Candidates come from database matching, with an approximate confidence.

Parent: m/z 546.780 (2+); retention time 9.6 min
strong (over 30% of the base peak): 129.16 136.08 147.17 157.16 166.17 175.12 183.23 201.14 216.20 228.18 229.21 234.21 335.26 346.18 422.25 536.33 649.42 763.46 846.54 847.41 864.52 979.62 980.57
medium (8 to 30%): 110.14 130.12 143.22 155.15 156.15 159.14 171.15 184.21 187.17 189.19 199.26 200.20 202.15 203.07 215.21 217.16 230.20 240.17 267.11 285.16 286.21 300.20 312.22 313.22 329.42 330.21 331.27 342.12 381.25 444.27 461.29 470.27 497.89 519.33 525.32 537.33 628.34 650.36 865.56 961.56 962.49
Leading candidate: IDTNLNSTSK
Assignment confidence: confident, 99%
Modified residues: none | Monoisotopic mass: 1091.5459 Da | Cleavages seen: 9 of 9 | Taxon: Apis mellifera | Stretches of unproven order: none
Fragment matches: 129.16 y1-H2O | 147.17 y1 | 201.14 a2 | 229.21 b2 | 234.21 y2 | 312.22 b3-H2O | 330.21 b3 | 335.26 y3 | 422.25 y4 | 444.27 b4 | 519.33 y5-NH3 | 536.33 y5 | 537.33 y5+i | 649.42 y6 | 650.36 y6+i | 763.46 y7 | 864.52 y8 | 865.56 y8+i | 961.56 y9-H2O | 962.49 y9-NH3 | 979.62 y9 | 980.57 y9+i

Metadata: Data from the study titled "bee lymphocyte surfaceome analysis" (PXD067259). Species: Apis mellifera. Sample conditions: material: hemocytes; extract: cell-surface tryptic shaving peptides. The enzyme used for digestion was trypsin. Mass spectrometer: Orbitrap Exploris 240. Fragmentation method: HCD. The fragment scans are low resolution (about ±0.5 m/z).